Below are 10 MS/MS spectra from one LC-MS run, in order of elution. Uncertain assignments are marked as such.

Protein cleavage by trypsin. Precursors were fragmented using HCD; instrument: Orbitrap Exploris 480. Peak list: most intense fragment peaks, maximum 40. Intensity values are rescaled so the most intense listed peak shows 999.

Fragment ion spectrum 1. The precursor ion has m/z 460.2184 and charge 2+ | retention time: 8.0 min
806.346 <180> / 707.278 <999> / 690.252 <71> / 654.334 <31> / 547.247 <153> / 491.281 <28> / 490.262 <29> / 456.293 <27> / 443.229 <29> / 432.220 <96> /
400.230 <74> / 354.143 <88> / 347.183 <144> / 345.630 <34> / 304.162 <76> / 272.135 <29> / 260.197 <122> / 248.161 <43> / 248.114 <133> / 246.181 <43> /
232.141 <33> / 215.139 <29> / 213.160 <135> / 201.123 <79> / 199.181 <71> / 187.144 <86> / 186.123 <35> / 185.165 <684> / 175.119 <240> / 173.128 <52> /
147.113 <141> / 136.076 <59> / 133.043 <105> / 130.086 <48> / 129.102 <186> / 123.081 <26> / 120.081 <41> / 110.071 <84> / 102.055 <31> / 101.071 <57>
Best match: LVC[Carbamidomethyl]N[Deamidated]QER (fairly confident, 95%)
Modified residues: carbamidomethylation on C3 and deamidation on N4
Bonds covered: 6 of 6
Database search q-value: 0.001
Order not shown by the fragments: none
Peak identities:
806.346 <180> "y6" / 707.278 <999> "y5" / 690.252 <71> "y5-NH3" / 654.334 <31> "?" / 547.247 <153> "y4" / 491.281 <28> "?" / 490.262 <29> "?" / 456.293 <27> "?" / 443.229 <29> "?" / 432.220 <96> "y3" /
400.230 <74> "?" / 354.143 <88> "y5++" / 347.183 <144> "?" / 345.630 <34> "y5-NH3++" / 304.162 <76> "y2" / 272.135 <29> "?" / 260.197 <122> "?" / 248.161 <43> "?" / 248.114 <133> "?" / 246.181 <43> "?" /
232.141 <33> "?" / 215.139 <29> "?" / 213.160 <135> "b2" / 201.123 <79> "?" / 199.181 <71> "?" / 187.144 <86> "?" / 186.123 <35> "?" / 185.165 <684> "a2" / 175.119 <240> "y1" / 173.128 <52> "?" /
147.113 <141> "?" / 136.076 <59> "?" / 133.043 <105> "imm C(cam)" / 130.086 <48> "?" / 129.102 <186> "?" / 123.081 <26> "?" / 120.081 <41> "?" / 110.071 <84> "?" / 102.055 <31> "imm E" / 101.071 <57> "imm Q"

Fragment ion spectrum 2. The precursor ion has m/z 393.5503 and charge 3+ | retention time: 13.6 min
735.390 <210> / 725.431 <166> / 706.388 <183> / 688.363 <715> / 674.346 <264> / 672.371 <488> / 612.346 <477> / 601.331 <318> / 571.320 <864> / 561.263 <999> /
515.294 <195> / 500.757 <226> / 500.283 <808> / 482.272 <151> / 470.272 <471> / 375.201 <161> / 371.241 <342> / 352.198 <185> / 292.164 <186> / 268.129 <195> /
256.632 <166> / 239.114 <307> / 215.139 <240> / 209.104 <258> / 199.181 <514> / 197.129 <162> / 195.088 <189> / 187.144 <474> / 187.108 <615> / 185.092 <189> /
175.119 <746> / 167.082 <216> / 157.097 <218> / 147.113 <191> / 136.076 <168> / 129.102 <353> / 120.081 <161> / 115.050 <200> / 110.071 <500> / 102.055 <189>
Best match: DVTHLPPKDR with an M+1 precursor (confident, 99%)
Modified residues: none
Bonds covered: 5 of 9
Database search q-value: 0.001
Order not shown by the fragments: D1-V2, T3-H4, P7-D9
Peak identities:
735.390 <210> "?" / 725.431 <166> "y6" / 706.388 <183> "?" / 688.363 <715> "?" / 674.346 <264> "?" / 672.371 <488> "?" / 612.346 <477> "y5" / 601.331 <318> "?" / 571.320 <864> "?" / 561.263 <999> "?" /
515.294 <195> "y4" / 500.757 <226> "?" / 500.283 <808> "?" / 482.272 <151> "y8++" / 470.272 <471> "?" / 375.201 <161> "?" / 371.241 <342> "?" / 352.198 <185> "int THL" / 292.164 <186> "?" / 268.129 <195> "?" /
256.632 <166> "?" / 239.114 <307> "?" / 215.139 <240> "?" / 209.104 <258> "?" / 199.181 <514> "?" / 197.129 <162> "?" / 195.088 <189> "?" / 187.144 <474> "?" / 187.108 <615> "a2" / 185.092 <189> "?" /
175.119 <746> "y1" / 167.082 <216> "?" / 157.097 <218> "?" / 147.113 <191> "?" / 136.076 <168> "?" / 129.102 <353> "?" / 120.081 <161> "?" / 115.050 <200> "?" / 110.071 <500> "imm H" / 102.055 <189> "?"

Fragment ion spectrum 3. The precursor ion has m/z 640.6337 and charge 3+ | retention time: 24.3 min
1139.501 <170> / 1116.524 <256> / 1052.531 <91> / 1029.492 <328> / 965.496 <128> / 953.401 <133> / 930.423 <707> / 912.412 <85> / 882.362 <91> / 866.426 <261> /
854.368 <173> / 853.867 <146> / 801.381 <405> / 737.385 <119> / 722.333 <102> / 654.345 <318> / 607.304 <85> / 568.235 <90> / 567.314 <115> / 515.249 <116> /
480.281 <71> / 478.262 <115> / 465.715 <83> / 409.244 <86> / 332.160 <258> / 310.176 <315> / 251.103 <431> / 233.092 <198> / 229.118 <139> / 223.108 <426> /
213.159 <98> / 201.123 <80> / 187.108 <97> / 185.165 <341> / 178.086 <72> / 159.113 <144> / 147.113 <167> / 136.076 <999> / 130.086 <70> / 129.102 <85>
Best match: QVDADHLSVAC[Carbamidomethyl]DETTTR with an M+2 precursor (leaning, 80%); Q[Deamidated]VDADHLSVAC[Carbamidomethyl]DETTTR with an M+1 precursor (doubtful, 10%)
Either deamidation, or the instrument picked a heavier isotope.
Peak identities under the best match:
1139.501 <170> "y10" / 1116.524 <256> "?" / 1052.531 <91> "?" / 1029.492 <328> "?" / 965.496 <128> "?" / 953.401 <133> "y8" / 930.423 <707> "?" / 912.412 <85> "?" / 882.362 <91> "y7" / 866.426 <261> "?" /
854.368 <173> "?" / 853.867 <146> "?" / 801.381 <405> "?" / 737.385 <119> "?" / 722.333 <102> "y6" / 654.345 <318> "?" / 607.304 <85> "y5" / 568.235 <90> "?" / 567.314 <115> "?" / 515.249 <116> "?" /
480.281 <71> "?" / 478.262 <115> "y4" / 465.715 <83> "?" / 409.244 <86> "?" / 332.160 <258> "?" / 310.176 <315> "?" / 251.103 <431> "?" / 233.092 <198> "?" / 229.118 <139> "?" / 223.108 <426> "?" /
213.159 <98> "?" / 201.123 <80> "?" / 187.108 <97> "?" / 185.165 <341> "?" / 178.086 <72> "?" / 159.113 <144> "?" / 147.113 <167> "?" / 136.076 <999> "?" / 130.086 <70> "?" / 129.102 <85> "?"

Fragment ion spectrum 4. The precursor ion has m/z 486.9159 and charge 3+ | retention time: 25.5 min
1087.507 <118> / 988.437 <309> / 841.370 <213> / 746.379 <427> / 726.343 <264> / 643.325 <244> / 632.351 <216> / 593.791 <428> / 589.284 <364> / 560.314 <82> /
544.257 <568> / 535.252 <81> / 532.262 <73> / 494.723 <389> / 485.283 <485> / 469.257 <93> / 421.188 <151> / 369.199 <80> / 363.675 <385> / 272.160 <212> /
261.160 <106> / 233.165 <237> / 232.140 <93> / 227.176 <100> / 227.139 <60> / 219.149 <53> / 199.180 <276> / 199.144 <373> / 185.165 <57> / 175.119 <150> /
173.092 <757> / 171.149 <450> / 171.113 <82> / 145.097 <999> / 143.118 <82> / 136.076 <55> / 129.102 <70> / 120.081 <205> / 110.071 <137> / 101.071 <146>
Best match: TAVVVFDHGYHGR with an M+1 precursor (confident, 99%)
Modified residues: none
Bonds covered: 11 of 12
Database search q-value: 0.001
Order not shown by the fragments: T1-A2
Peak identities:
1087.507 <118> "y9" / 988.437 <309> "y8" / 841.370 <213> "y7" / 746.379 <427> "?" / 726.343 <264> "y6" / 643.325 <244> "y11++" / 632.351 <216> "?" / 593.791 <428> "y10++" / 589.284 <364> "y5" / 560.314 <82> "?" /
544.257 <568> "y9++" / 535.252 <81> "y9-H2O++" / 532.262 <73> "y4" / 494.723 <389> "y8++" / 485.283 <485> "?" / 469.257 <93> "?" / 421.188 <151> "y7++" / 369.199 <80> "y3" / 363.675 <385> "y6++" / 272.160 <212> "b3" /
261.160 <106> "?" / 233.165 <237> "?" / 232.140 <93> "y2" / 227.176 <100> "?" / 227.139 <60> "?" / 219.149 <53> "?" / 199.180 <276> "?" / 199.144 <373> "int VV" / 185.165 <57> "?" / 175.119 <150> "y1" /
173.092 <757> "b2" / 171.149 <450> "int VV-CO" / 171.113 <82> "int AV" / 145.097 <999> "a2" / 143.118 <82> "int AV-CO" / 136.076 <55> "imm Y" / 129.102 <70> "?" / 120.081 <205> "imm F" / 110.071 <137> "imm H" / 101.071 <146> "?"

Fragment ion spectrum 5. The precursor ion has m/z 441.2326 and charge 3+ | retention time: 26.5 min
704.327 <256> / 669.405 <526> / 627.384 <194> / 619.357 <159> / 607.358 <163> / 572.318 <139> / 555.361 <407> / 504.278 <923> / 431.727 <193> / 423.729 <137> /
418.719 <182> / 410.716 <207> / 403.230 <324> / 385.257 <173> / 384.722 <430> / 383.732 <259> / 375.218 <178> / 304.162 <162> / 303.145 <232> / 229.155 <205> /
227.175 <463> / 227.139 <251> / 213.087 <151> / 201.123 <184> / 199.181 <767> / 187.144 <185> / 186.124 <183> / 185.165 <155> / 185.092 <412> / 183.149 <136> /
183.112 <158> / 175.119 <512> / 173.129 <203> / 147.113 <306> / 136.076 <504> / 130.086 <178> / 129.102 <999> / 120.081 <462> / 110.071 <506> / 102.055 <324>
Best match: GKLEM[Oxidation]ELTVER with an M+1 precursor (confident, 99%)
Modified residues: oxidation on M5
Bonds covered: 6 of 10
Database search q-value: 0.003
Order not shown by the fragments: G1-K2, L3-E6
Peak identities:
704.327 <256> "b6" / 669.405 <526> "?" / 627.384 <194> "?" / 619.357 <159> "?" / 607.358 <163> "?" / 572.318 <139> "?" / 555.361 <407> "?" / 504.278 <923> "y4" / 431.727 <193> "?" / 423.729 <137> "?" /
418.719 <182> "?" / 410.716 <207> "?" / 403.230 <324> "y3" / 385.257 <173> "?" / 384.722 <430> "?" / 383.732 <259> "?" / 375.218 <178> "?" / 304.162 <162> "y2" / 303.145 <232> "?" / 229.155 <205> "?" /
227.175 <463> "?" / 227.139 <251> "?" / 213.087 <151> "?" / 201.123 <184> "?" / 199.181 <767> "?" / 187.144 <185> "?" / 186.124 <183> "b2" / 185.165 <155> "?" / 185.092 <412> "?" / 183.149 <136> "?" /
183.112 <158> "?" / 175.119 <512> "y1" / 173.129 <203> "?" / 147.113 <306> "?" / 136.076 <504> "?" / 130.086 <178> "?" / 129.102 <999> "?" / 120.081 <462> "?" / 110.071 <506> "?" / 102.055 <324> "imm E"

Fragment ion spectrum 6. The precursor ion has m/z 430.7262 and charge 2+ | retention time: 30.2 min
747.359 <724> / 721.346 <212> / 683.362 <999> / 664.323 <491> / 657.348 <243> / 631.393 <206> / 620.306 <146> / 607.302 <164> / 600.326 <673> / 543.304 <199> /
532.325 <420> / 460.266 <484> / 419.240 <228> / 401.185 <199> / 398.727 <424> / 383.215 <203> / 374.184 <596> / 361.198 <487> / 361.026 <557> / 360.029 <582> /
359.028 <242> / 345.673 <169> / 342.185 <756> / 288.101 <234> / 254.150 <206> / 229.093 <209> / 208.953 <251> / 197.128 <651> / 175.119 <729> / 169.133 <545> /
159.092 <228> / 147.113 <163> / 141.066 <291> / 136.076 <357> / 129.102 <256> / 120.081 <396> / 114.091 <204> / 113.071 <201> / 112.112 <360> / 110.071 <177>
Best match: [Delta:H(2)C(2)]-LGGM[Oxidation]VWR (leaning, 70%)
Peak identities:
747.359 <724> "?" / 721.346 <212> "y6" / 683.362 <999> "?" / 664.323 <491> "y5" / 657.348 <243> "y6-CH4SO" / 631.393 <206> "?" / 620.306 <146> "?" / 607.302 <164> "y4" / 600.326 <673> "y5-CH4SO" / 543.304 <199> "y4-CH4SO" /
532.325 <420> "?" / 460.266 <484> "y3" / 419.240 <228> "?" / 401.185 <199> "b4" / 398.727 <424> "precursor-CH4SO++" / 383.215 <203> "?" / 374.184 <596> "?" / 361.198 <487> "y2" / 361.026 <557> "?" / 360.029 <582> "?" /
359.028 <242> "?" / 345.673 <169> "?" / 342.185 <756> "?" / 288.101 <234> "?" / 254.150 <206> "b3" / 229.093 <209> "?" / 208.953 <251> "?" / 197.128 <651> "b2" / 175.119 <729> "y1" / 169.133 <545> "a2" /
159.092 <228> "imm W" / 147.113 <163> "?" / 141.066 <291> "?" / 136.076 <357> "?" / 129.102 <256> "?" / 120.081 <396> "?" / 114.091 <204> "?" / 113.071 <201> "?" / 112.112 <360> "a1" / 110.071 <177> "?"

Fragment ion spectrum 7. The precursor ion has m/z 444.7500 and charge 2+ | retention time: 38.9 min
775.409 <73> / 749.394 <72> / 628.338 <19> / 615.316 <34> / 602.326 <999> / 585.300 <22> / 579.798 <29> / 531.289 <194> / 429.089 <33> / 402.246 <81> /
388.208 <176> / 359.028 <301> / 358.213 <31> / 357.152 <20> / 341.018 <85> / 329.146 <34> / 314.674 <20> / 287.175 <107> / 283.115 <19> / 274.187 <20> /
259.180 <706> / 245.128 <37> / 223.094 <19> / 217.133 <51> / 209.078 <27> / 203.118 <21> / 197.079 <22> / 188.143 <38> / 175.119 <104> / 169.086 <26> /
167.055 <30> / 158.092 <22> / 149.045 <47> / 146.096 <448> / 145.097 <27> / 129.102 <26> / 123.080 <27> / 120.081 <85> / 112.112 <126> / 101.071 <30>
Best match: [Delta:H(2)C(2)]-LFAEQVR (leaning, 70%)
Peak identities:
775.409 <73> "?" / 749.394 <72> "y6" / 628.338 <19> "?" / 615.316 <34> "b5" / 602.326 <999> "y5" / 585.300 <22> "y5-NH3" / 579.798 <29> "?" / 531.289 <194> "y4" / 429.089 <33> "?" / 402.246 <81> "y3" /
388.208 <176> "?" / 359.028 <301> "?" / 358.213 <31> "b3" / 357.152 <20> "?" / 341.018 <85> "?" / 329.146 <34> "int AEQ" / 314.674 <20> "?" / 287.175 <107> "b2" / 283.115 <19> "?" / 274.187 <20> "y2" /
259.180 <706> "a2" / 245.128 <37> "?" / 223.094 <19> "?" / 217.133 <51> "?" / 209.078 <27> "?" / 203.118 <21> "?" / 197.079 <22> "?" / 188.143 <38> "?" / 175.119 <104> "y1" / 169.086 <26> "?" /
167.055 <30> "?" / 158.092 <22> "y1-NH3" / 149.045 <47> "?" / 146.096 <448> "?" / 145.097 <27> "?" / 129.102 <26> "?" / 123.080 <27> "?" / 120.081 <85> "imm F" / 112.112 <126> "a1" / 101.071 <30> "imm Q"

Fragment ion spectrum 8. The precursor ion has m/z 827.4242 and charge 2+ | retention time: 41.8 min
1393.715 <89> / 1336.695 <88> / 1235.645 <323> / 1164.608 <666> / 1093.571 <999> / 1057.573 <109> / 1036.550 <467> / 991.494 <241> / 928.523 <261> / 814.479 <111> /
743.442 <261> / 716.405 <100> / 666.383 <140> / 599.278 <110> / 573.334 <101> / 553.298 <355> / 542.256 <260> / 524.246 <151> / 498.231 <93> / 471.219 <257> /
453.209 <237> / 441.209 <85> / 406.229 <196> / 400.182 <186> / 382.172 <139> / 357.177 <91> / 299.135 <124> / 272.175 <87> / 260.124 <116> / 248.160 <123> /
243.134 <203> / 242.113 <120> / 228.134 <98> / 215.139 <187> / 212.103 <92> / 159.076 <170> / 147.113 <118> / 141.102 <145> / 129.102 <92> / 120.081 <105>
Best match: TGTGTAAGPC[Carbamidomethyl]LIFSATK with an M+1 precursor (confident, 99%)
Modified residues: carbamidomethylation on C10
Bonds covered: 12 of 16
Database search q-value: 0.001
Order not shown by the fragments: T1-G2, P9-L11, S14-A15
Peak identities:
1393.715 <89> "y14" / 1336.695 <88> "y13" / 1235.645 <323> "y12" / 1164.608 <666> "y11" / 1093.571 <999> "y10" / 1057.573 <109> "?" / 1036.550 <467> "y9" / 991.494 <241> "?" / 928.523 <261> "?" / 814.479 <111> "?" /
743.442 <261> "?" / 716.405 <100> "?" / 666.383 <140> "y6" / 599.278 <110> "b8-H2O" / 573.334 <101> "?" / 553.298 <355> "y5" / 542.256 <260> "b7-H2O" / 524.246 <151> "?" / 498.231 <93> "?" / 471.219 <257> "b6-H2O" /
453.209 <237> "?" / 441.209 <85> "?" / 406.229 <196> "y4" / 400.182 <186> "b5-H2O" / 382.172 <139> "?" / 357.177 <91> "?" / 299.135 <124> "b4-H2O" / 272.175 <87> "?" / 260.124 <116> "b3" / 248.160 <123> "y2" /
243.134 <203> "?" / 242.113 <120> "b3-H2O" / 228.134 <98> "?" / 215.139 <187> "?" / 212.103 <92> "?" / 159.076 <170> "b2" / 147.113 <118> "y1" / 141.102 <145> "?" / 129.102 <92> "y1-H2O" / 120.081 <105> "imm F"

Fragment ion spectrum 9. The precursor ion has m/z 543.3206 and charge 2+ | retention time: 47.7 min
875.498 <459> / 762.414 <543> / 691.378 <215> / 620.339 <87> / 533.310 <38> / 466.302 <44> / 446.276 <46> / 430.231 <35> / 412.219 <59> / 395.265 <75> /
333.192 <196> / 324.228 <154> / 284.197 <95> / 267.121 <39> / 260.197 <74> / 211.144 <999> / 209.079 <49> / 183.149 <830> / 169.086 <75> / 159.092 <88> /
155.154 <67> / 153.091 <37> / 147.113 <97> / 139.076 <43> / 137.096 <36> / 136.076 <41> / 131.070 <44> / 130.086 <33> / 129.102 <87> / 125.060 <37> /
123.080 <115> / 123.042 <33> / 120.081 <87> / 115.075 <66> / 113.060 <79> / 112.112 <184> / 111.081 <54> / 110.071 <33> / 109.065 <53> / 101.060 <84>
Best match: [Delta:H(2)C(2)]-LAIAASSLWK (fairly confident, 85%)
Modified residues: an acetaldehyde adduct on the N-terminus
Bonds covered: 8 of 9
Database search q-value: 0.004
Order not shown by the fragments: L1-A2
Peak identities:
875.498 <459> "y8" / 762.414 <543> "y7" / 691.378 <215> "y6" / 620.339 <87> "y5" / 533.310 <38> "y4" / 466.302 <44> "b5" / 446.276 <46> "y3" / 430.231 <35> "?" / 412.219 <59> "?" / 395.265 <75> "b4" /
333.192 <196> "y2" / 324.228 <154> "b3" / 284.197 <95> "?" / 267.121 <39> "?" / 260.197 <74> "?" / 211.144 <999> "b2" / 209.079 <49> "?" / 183.149 <830> "a2" / 169.086 <75> "?" / 159.092 <88> "imm W" /
155.154 <67> "?" / 153.091 <37> "?" / 147.113 <97> "y1" / 139.076 <43> "?" / 137.096 <36> "?" / 136.076 <41> "?" / 131.070 <44> "?" / 130.086 <33> "y1-NH3" / 129.102 <87> "y1-H2O" / 125.060 <37> "?" /
123.080 <115> "?" / 123.042 <33> "?" / 120.081 <87> "?" / 115.075 <66> "?" / 113.060 <79> "?" / 112.112 <184> "a1" / 111.081 <54> "?" / 110.071 <33> "?" / 109.065 <53> "?" / 101.060 <84> "?"

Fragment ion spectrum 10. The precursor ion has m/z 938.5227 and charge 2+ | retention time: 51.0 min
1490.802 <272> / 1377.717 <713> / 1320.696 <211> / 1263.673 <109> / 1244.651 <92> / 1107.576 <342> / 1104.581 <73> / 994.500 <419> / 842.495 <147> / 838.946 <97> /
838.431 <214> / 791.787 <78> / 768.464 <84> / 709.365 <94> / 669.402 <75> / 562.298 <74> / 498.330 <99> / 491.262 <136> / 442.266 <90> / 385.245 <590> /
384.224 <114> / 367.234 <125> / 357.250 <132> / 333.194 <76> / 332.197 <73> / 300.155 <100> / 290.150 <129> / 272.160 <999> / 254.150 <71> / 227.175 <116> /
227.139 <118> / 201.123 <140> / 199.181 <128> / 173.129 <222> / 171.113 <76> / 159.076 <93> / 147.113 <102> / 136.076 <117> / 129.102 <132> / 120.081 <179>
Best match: SAIILGGGVIGVEFASAWK with an M+1 precursor (confident, 99%)
Modified residues: none
Bonds covered: 13 of 18
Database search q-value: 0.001
Order not shown by the fragments: S1-A2, G8-V9, G11-E13, S16-A17
Peak identities:
1490.802 <272> "y15" / 1377.717 <713> "y14" / 1320.696 <211> "y13" / 1263.673 <109> "y12" / 1244.651 <92> "?" / 1107.576 <342> "y10" / 1104.581 <73> "?" / 994.500 <419> "y9" / 842.495 <147> "?" / 838.946 <97> "?" /
838.431 <214> "?" / 791.787 <78> "?" / 768.464 <84> "b9" / 709.365 <94> "y6" / 669.402 <75> "?" / 562.298 <74> "y5" / 498.330 <99> "b5" / 491.262 <136> "y4" / 442.266 <90> "?" / 385.245 <590> "b4" /
384.224 <114> "?" / 367.234 <125> "b4-H2O" / 357.250 <132> "a4" / 333.194 <76> "y2" / 332.197 <73> "?" / 300.155 <100> "?" / 290.150 <129> "?" / 272.160 <999> "b3" / 254.150 <71> "b3-H2O" / 227.175 <116> "int II" /
227.139 <118> "?" / 201.123 <140> "?" / 199.181 <128> "int II-CO" / 173.129 <222> "?" / 171.113 <76> "int LG" / 159.076 <93> "b2" / 147.113 <102> "y1" / 136.076 <117> "?" / 129.102 <132> "y1-H2O" / 120.081 <179> "imm F"